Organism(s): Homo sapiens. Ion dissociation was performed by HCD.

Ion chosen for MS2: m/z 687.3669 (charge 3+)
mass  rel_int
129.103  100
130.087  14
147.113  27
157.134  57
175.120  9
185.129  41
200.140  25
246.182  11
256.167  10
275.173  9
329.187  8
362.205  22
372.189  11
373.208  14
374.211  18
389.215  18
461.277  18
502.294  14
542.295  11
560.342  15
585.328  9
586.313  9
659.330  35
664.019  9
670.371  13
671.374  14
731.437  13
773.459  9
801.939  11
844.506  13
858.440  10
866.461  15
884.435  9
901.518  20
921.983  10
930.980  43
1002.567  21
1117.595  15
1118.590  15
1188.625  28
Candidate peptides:
1. AKEEATKEEEAIKEEVVK	90%
Modifications: none
Chemical formula: C88H150N22O34
Theoretical neutral mass: 2059.0685 Da
Explained intensity: 40%
Protein match: Cell cycle and apoptosis regulator protein 2 (CCAR2, Q8N163)
Observed mass: 2059.079 Da
Annotated peaks: 129.103 is y(1)-H2O, 130.087 is y(1)-NH3, 147.113 is y(1), 200.140 is b(2), 246.182 is y(2), 329.187 is b(3), 585.328 is y(5)-H2O, 586.313 is y(5)-NH3, 731.437 is y(6), 801.939 is y(14)++, 844.506 is y(7), 866.461 is y(15)++, 921.983 is y(16)-H2O++, 930.980 is y(16)++